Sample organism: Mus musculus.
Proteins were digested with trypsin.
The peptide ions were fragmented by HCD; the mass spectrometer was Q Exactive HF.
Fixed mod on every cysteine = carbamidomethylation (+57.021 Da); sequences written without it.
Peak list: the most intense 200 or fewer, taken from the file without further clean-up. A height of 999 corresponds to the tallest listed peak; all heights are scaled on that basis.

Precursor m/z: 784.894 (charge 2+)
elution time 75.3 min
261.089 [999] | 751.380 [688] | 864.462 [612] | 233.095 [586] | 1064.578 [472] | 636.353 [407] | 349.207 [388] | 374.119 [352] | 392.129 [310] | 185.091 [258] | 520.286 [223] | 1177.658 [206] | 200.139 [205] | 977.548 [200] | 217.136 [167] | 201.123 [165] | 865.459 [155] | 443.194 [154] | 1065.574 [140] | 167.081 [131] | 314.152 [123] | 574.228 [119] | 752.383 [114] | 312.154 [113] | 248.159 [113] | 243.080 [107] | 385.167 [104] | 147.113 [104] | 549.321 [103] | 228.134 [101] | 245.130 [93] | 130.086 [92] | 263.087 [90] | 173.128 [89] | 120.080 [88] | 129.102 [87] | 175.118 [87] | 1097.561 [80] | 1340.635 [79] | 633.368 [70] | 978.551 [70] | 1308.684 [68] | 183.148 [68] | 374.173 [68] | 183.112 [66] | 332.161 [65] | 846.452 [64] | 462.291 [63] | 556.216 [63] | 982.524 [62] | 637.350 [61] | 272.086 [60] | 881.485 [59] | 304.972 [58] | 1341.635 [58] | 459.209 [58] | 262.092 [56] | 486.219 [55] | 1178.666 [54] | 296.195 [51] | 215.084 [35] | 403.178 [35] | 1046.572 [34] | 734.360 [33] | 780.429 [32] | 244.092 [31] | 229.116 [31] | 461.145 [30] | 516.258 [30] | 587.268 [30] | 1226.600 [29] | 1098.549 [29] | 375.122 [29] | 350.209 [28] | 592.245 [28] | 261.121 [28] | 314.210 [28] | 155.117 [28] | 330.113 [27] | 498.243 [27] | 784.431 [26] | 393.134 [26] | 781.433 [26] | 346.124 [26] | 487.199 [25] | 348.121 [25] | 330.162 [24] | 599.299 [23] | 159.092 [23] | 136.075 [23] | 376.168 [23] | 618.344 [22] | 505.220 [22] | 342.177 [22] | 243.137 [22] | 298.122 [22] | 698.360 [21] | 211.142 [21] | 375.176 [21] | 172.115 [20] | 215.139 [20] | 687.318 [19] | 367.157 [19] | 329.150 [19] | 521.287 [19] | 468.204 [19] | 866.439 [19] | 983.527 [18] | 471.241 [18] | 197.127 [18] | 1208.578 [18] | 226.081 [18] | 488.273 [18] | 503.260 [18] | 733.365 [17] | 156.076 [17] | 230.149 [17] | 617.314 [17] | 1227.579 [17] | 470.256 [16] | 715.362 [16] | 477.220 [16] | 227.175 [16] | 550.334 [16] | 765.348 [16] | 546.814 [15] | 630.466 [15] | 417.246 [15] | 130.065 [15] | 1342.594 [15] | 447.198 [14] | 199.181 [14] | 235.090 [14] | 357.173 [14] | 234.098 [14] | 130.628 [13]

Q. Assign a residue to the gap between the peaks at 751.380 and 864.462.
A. It works out to 113.082, which fits leucine or isoleucine (L/I) (residue mass 113.084).

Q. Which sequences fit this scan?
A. EMMLSIIN[Deamidated]SSITTK
Est. probability: 99%

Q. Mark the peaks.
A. y(1)-H2O 129.102 | y(1)-NH3 130.086 | y(1) 147.113 | int. LS-CO 173.128 | int. LS-H2O 183.112 | int. IT-H2O 197.127 | int. II-CO 199.181 | int. LS 201.123 | int. IT 215.139 | int. ML-CO 217.136 | int. II 227.175 | int. IN[Deamidated] 229.116 | y(2)-H2O 230.149 | a(2) 233.095 | a(2) M+1 234.098 | int. MM-CO 235.090 | b(2)-H2O 243.080 | int. ML 245.130 | y(2) 248.159 | b(2) 261.089 | b(2) M+1 262.092 | int. MM 263.087 | int. MLS-H2O 314.152 | int. MLS 332.161 | y(3) 349.207 | y(3) M+1 350.209 | b(3)-H2O 374.119 | b(3)-H2O M+1 375.122 | int. MML 376.168 | b(3) 392.129 | b(3) M+1 393.134 | int. IN[Deamidated]SS 403.178 | y(4) 462.291 | b(4)-H2O 487.199 | y(5) 549.321 | b(5)-H2O 574.228 | b(5) 592.245 | y(6)-H2O 618.344 | y(6) 636.353 | y(6) M+1 637.350 | b(6)-H2O 687.318 | y(7)-H2O 733.365 | y(7)-NH3 734.360 | y(7) 751.380 | y(7) M+1 752.383 | y(8)-H2O 846.452 | y(8) 864.462 | y(8) M+1 865.459 | y(9) 977.548 | y(9) M+1 978.551 | y(10)-H2O 1046.572 | y(10) 1064.578 | y(10) M+1 1065.574 | y(11) 1177.658 | y(11) M+1 1178.666